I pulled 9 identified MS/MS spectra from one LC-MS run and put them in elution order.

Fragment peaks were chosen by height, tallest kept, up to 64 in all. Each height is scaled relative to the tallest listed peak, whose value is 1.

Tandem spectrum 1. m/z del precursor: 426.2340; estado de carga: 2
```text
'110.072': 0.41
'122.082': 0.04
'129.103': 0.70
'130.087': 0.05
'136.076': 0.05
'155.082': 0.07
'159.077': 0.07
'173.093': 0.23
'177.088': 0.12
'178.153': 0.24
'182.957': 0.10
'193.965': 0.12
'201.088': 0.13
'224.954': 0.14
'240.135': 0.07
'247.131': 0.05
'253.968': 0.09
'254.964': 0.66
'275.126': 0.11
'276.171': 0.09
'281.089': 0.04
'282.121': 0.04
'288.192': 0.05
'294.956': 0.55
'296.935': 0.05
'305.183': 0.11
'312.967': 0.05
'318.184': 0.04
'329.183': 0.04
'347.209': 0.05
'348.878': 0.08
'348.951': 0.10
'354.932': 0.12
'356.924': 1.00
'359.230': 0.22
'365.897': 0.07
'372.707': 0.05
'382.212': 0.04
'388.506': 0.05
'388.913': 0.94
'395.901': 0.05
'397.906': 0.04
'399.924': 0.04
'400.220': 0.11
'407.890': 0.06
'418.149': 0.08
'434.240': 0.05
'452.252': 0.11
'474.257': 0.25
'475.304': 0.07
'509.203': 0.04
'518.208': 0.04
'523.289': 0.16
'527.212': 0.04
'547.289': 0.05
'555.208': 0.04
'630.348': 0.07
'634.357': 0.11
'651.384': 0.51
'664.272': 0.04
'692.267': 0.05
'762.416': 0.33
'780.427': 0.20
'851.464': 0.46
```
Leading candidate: AEKAFKSA
ID confidence: almost certain
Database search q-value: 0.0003; Protein's organism: Homo sapiens
Fragment assignments: 159.077 (y2-H2O); 173.093 (a2); 177.088 (y2); 201.088 (b2); 305.183 (y3); 329.183 (b3); 347.209 (internal-KAF); 372.707 (b7-H2O++); 382.212 (b4-H2O); 400.220 (b4); 434.240 (y4-H2O); 452.252 (y4); 475.304 (internal-KAFK); 523.289 (y5); 547.289 (b5); 634.357 (y6-NH3); 651.384 (y6); 762.416 (b7); 780.427 (y7); 851.464 (parent)

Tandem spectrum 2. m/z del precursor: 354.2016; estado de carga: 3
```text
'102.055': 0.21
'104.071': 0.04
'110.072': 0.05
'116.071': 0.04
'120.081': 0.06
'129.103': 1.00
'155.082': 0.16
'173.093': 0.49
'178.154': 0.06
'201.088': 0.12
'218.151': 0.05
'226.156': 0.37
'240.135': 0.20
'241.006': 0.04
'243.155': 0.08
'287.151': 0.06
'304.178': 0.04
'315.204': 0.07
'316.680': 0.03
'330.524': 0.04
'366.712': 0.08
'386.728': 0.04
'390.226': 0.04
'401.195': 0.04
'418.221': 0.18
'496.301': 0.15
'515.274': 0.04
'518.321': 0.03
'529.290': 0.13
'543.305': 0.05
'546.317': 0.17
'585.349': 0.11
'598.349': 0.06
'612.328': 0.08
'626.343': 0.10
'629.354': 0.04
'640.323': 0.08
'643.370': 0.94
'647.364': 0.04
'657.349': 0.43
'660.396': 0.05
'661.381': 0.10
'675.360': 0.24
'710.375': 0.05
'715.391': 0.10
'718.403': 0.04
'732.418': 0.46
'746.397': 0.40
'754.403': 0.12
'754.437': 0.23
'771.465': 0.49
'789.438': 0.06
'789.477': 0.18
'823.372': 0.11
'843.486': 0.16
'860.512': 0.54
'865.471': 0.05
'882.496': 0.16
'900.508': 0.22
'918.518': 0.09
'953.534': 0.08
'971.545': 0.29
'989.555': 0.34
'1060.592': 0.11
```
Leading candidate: AEKFRNPKA
ID confidence: almost certain
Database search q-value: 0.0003; Protein's organism: Homo sapiens
Fragment assignments: 102.055 (Imm-E); 120.081 (Imm-F); 173.093 (a2); 201.088 (b2); 218.151 (y2); 315.204 (y3); 316.680 (b5++); 330.524 (y8+++); 366.712 (y6++); 418.221 (internal-FRN); 496.301 (internal-RNPK); 515.274 (internal-FRNP); 546.317 (internal-KFRN); 585.349 (y5); 715.391 (y6-NH3); 718.403 (a6); 732.418 (y6); 746.397 (b6); 843.486 (y7-NH3); 860.512 (y7); 953.534 (b8-H2O); 971.545 (b8); 989.555 (y8); 1060.592 (parent)

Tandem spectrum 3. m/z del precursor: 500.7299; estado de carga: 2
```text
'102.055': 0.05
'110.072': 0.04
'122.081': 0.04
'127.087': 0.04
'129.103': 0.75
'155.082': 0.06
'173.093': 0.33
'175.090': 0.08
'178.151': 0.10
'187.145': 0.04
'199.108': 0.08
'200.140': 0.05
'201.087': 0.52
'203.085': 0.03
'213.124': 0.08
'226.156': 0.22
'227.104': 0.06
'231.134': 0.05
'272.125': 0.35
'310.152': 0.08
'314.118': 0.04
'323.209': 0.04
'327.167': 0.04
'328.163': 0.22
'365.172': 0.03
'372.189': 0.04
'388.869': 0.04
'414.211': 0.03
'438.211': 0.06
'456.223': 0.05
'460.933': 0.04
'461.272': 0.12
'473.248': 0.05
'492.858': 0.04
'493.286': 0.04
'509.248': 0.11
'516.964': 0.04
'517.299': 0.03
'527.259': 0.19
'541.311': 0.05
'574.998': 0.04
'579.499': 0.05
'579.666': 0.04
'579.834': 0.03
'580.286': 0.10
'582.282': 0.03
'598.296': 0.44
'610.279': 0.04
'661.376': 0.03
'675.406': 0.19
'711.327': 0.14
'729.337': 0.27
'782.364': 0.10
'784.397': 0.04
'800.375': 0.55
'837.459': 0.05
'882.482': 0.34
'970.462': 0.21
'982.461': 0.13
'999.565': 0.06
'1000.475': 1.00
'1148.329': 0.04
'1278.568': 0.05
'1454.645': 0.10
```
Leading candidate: AEAMAAQHTA
ID confidence: almost certain
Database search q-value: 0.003; Protein's organism: Homo sapiens
Fragment assignments: 102.055 (Imm-E); 110.072 (Imm-H); 173.093 (a2); 175.090 (internal-AM-CO); 201.087 (b2); 203.085 (internal-AM); 272.125 (b3); 310.152 (y3-H2O); 328.163 (y3); 365.172 (y7++); 438.211 (y4-H2O); 456.223 (y4); 509.248 (y5-H2O); 527.259 (y5); 580.286 (y6-H2O); 598.296 (y6); 711.327 (y7-H2O); 729.337 (y7); 782.364 (y8-H2O); 800.375 (y8)

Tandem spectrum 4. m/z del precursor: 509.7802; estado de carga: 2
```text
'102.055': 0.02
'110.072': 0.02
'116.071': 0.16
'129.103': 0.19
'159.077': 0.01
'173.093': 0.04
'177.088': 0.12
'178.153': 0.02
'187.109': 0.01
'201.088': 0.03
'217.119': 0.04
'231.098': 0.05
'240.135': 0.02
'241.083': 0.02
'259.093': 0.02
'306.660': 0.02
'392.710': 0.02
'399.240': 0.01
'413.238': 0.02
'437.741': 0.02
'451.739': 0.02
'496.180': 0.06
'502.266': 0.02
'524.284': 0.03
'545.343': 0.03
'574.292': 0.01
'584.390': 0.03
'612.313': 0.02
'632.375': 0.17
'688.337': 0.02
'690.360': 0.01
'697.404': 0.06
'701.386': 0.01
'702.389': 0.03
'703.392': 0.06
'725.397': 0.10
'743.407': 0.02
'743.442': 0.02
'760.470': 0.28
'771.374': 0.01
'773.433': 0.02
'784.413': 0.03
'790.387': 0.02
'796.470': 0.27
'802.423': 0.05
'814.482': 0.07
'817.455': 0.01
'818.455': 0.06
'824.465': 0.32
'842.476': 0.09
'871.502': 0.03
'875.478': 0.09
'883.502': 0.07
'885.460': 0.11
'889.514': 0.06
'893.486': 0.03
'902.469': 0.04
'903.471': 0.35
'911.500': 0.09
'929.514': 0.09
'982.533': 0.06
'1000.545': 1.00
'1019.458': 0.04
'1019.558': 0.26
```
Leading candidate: EEKSRLVSA
ID confidence: almost certain
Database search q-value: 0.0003; Protein's organism: Homo sapiens
Fragment assignments: 102.055 (a1); 159.077 (y2-H2O); 177.088 (y2); 231.098 (a2); 241.083 (b2-H2O); 259.093 (b2); 306.660 (b5-H2O++); 545.343 (y5); 612.313 (b5-H2O); 632.375 (y6); 725.397 (b6-H2O); 743.407 (b6); 743.442 (y7-NH3); 760.470 (y7); 814.482 (a7); 824.465 (b7-H2O); 842.476 (b7); 871.502 (y8-H2O); 889.514 (y8); 911.500 (b8-H2O); 929.514 (b8)

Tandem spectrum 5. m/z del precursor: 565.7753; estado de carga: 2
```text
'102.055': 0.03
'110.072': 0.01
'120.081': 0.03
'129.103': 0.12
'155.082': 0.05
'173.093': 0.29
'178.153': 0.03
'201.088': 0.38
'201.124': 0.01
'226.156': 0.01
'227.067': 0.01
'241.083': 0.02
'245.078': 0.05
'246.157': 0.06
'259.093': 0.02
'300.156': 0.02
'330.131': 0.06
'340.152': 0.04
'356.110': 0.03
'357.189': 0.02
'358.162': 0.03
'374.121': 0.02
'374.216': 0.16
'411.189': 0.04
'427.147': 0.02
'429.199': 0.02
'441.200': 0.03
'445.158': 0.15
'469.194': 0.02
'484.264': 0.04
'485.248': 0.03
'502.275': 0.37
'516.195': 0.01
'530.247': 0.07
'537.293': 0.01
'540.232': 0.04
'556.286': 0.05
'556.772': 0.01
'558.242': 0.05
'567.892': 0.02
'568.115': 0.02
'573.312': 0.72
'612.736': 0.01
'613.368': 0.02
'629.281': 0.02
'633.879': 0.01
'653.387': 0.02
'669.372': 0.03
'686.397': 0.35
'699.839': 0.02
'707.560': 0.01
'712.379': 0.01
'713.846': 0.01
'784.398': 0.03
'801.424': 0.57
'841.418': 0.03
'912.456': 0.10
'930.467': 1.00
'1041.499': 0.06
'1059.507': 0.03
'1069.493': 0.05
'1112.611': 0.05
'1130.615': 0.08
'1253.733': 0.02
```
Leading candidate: AEEDLAQQRA
ID confidence: almost certain
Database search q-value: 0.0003; Protein's organism: Homo sapiens
Fragment assignments: 102.055 (Imm-E); 173.093 (a2); 201.088 (b2); 227.067 (internal-ED-H2O); 241.083 (internal-EE-H2O); 245.078 (internal-ED); 246.157 (y2); 259.093 (internal-EE); 300.156 (internal-DLA); 330.131 (b3); 340.152 (internal-EDL-H2O); 356.110 (internal-EED-H2O); 357.189 (y3-NH3); 358.162 (internal-EDL); 374.121 (internal-EED); 374.216 (y3); 427.147 (b4-H2O); 429.199 (internal-EDLA); 445.158 (b4); 484.264 (y4-H2O); 485.248 (y4-NH3); 502.275 (y4); 530.247 (a5); 540.232 (b5-H2O); 556.286 (y5-NH3); 556.772 (parent-H2O++); 558.242 (b5); 573.312 (y5); 629.281 (b6); 669.372 (y6-NH3); 686.397 (y6); 784.398 (y7-NH3); 801.424 (y7); 912.456 (y8-H2O); 930.467 (y8); 1041.499 (b9); 1059.507 (y9)

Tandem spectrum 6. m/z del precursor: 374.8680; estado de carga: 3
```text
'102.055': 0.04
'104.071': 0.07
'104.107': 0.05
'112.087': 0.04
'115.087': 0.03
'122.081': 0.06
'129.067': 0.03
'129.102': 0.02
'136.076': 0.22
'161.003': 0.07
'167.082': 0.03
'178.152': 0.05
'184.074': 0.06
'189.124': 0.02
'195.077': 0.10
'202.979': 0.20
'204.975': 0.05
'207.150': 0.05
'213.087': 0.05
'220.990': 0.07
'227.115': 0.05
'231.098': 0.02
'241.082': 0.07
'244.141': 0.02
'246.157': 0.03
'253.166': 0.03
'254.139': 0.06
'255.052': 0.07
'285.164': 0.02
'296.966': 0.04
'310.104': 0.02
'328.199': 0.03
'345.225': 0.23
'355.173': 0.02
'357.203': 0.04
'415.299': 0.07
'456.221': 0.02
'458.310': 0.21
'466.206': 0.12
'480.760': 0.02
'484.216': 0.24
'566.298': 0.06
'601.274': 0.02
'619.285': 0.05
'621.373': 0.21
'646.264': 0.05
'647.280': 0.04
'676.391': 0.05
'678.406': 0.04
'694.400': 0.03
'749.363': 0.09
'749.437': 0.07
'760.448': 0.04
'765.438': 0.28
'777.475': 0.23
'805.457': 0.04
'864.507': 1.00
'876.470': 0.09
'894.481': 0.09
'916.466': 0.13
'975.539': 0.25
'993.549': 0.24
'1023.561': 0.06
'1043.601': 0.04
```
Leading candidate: EESRYLRAV
ID confidence: almost certain
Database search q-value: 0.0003; Protein's organism: Homo sapiens
Fragment assignments: 102.055 (a1); 112.087 (Imm-R-NH3); 136.076 (Imm-Y); 189.124 (y2); 231.098 (a2); 241.082 (b2-H2O); 244.141 (internal-SR); 328.199 (y3-NH3); 345.225 (y3); 458.310 (y4); 484.216 (b4-H2O); 621.373 (y5); 647.280 (b5-H2O); 760.448 (y6-NH3); 777.475 (y6); 864.507 (y7); 916.466 (b7-H2O); 975.539 (y8-H2O); 993.549 (y8)

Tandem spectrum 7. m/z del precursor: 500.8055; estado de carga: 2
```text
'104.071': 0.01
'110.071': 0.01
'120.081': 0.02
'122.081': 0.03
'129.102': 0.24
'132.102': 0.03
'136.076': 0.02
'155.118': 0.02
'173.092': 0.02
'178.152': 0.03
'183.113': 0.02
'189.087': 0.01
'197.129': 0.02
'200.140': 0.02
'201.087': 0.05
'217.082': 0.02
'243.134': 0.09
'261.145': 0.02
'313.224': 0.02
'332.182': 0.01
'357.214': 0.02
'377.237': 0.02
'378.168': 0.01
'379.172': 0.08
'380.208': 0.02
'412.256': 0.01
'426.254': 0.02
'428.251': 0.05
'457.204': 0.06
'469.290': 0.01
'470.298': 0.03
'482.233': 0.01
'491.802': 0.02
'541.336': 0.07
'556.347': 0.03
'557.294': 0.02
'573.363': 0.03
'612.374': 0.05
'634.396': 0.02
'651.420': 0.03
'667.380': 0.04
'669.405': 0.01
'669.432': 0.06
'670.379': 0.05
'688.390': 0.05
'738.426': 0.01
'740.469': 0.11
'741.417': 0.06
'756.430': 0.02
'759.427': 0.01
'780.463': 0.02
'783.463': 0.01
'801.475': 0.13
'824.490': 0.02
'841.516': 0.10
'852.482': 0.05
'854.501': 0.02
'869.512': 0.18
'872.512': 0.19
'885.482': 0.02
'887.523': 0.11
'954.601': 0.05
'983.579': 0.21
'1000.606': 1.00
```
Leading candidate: KALDKIAEI
ID confidence: almost certain
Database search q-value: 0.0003; Protein's organism: Homo sapiens
Fragment assignments: 132.102 (y1); 183.113 (b2-NH3); 200.140 (b2); 243.134 (y2-H2O); 261.145 (y2); 313.224 (b3); 332.182 (y3); 357.214 (internal-LDK); 426.254 (b8-H2O++); 428.251 (b4); 470.298 (internal-LDKI); 491.802 (parent-H2O++); 556.347 (b5); 573.363 (y5); 651.420 (b6-H2O); 669.432 (b6); 670.379 (y6-H2O); 688.390 (y6); 740.469 (b7); 783.463 (y7-H2O); 801.475 (y7); 841.516 (a8); 852.482 (b8-NH3); 854.501 (y8-H2O); 869.512 (b8); 872.512 (y8); 1000.606 (parent)

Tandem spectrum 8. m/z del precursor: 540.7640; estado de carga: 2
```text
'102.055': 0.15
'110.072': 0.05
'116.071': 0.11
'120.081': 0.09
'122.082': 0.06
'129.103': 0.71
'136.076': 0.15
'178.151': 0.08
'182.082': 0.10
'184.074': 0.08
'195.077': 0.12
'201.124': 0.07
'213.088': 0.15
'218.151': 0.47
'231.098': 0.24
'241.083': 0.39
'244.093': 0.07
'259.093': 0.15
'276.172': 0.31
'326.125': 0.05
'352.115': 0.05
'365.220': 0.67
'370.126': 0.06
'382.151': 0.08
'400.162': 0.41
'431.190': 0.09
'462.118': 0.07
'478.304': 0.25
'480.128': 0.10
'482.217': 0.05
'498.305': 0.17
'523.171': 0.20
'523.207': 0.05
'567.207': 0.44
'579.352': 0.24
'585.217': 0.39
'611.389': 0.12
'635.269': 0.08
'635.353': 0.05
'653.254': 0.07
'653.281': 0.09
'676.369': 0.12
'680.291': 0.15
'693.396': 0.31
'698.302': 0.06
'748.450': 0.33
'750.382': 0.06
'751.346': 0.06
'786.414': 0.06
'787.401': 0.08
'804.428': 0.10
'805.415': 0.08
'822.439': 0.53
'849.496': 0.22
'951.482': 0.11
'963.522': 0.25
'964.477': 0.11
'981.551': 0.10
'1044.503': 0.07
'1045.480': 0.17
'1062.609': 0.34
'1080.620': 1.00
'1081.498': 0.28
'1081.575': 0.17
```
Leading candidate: EEENTIFKA
ID confidence: almost certain
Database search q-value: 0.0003; Protein's organism: Homo sapiens
Fragment assignments: 102.055 (a1); 120.081 (Imm-F); 201.124 (y2-NH3); 218.151 (y2); 231.098 (a2); 241.083 (b2-H2O); 259.093 (b2); 365.220 (y3); 370.126 (b3-H2O); 478.304 (y4); 579.352 (y5); 585.217 (b5-H2O); 676.369 (y6-NH3); 693.396 (y6); 698.302 (b6-H2O); 804.428 (y7-H2O); 805.415 (y7-NH3); 822.439 (y7); 951.482 (y8)

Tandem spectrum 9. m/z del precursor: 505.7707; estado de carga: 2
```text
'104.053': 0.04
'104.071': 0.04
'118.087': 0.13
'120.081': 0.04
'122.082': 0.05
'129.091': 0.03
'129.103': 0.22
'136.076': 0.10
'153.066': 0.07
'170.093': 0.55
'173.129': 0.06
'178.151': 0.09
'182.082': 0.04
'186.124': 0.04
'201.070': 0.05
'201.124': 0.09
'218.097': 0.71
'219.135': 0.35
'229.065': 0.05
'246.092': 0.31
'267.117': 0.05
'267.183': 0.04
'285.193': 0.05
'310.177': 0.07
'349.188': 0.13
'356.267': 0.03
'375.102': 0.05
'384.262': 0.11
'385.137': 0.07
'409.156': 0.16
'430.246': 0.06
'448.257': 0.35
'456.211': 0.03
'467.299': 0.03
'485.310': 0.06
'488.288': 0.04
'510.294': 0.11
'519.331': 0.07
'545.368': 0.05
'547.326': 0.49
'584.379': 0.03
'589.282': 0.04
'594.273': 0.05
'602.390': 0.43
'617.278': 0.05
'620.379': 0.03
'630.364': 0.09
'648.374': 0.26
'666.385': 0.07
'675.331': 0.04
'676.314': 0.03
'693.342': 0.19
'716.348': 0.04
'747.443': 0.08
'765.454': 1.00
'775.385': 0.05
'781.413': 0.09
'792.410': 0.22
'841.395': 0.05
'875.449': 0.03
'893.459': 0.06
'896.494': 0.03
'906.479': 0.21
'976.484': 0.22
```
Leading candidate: NMYGKVVTV
ID confidence: almost certain
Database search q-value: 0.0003; Protein's organism: Homo sapiens
Fragment assignments: 104.053 (Imm-M); 118.087 (y1); 136.076 (Imm-Y); 186.124 (internal-GK); 201.124 (y2-H2O); 218.097 (a2); 219.135 (y2); 229.065 (b2-NH3); 246.092 (b2); 285.193 (internal-GKV); 349.188 (internal-YGK); 384.262 (internal-GKVV); 409.156 (b3); 448.257 (internal-YGKV); 545.368 (y5); 584.379 (y6-H2O); 594.273 (b5); 602.390 (y6); 675.331 (b6-H2O); 676.314 (b6-NH3); 693.342 (b6); 747.443 (y7-H2O); 765.454 (y7); 775.385 (b7-NH3); 792.410 (b7); 875.449 (b8-H2O); 893.459 (b8); 896.494 (y8)

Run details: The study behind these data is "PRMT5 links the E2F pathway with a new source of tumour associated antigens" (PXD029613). Sample: Homo sapiens. Sample details: strain: HCT116; material: colon cancer cells. No protease was used to prepare these peptides. Spectrometer: Orbitrap Fusion Lumos.